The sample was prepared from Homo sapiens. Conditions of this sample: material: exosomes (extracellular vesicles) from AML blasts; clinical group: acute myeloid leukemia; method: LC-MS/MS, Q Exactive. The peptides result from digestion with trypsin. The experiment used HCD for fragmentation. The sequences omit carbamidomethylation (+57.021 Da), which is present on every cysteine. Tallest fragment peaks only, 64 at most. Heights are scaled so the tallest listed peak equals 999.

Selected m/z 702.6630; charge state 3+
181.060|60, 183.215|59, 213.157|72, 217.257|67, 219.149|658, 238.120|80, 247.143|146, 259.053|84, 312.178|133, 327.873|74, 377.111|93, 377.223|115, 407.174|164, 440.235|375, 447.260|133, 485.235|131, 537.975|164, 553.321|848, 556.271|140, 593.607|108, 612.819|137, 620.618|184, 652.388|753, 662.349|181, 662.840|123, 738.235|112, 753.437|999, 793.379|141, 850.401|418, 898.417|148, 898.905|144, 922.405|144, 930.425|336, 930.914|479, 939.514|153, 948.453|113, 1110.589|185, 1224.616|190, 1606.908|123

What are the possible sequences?
1) VFCNM(+15.99)DVNGGGWTVIQHR (0.99)

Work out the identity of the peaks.
y6 (753.437); y4 (553.321); y5 (652.388); a2 (219.149); y15^2+ (850.401); y3 (440.235); y16^2+ (930.425); y11 (1224.616); y10 (1110.589); y12^2+ (662.349); b3 (407.174); y7 (939.514); y16-CH4SO^2+ (898.417); b2 (247.143); y14^2+ (793.379); y11^2+ (612.819); y2 (312.178); y6^2+ (377.223); internal NM(+15.99)D (377.111)

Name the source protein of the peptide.
Angiopoietin-1 (ANGPT1, Q15389), residues 313 to 330.

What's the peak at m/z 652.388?
Peak m/z 652.388 -> y5: the last 5 residues (VIQHR), charge 1+.

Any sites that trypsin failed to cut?
None.

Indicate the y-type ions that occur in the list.
y2, y3, y4, y5, y6, y7, y10, y11, y12, y14, y15 and y16.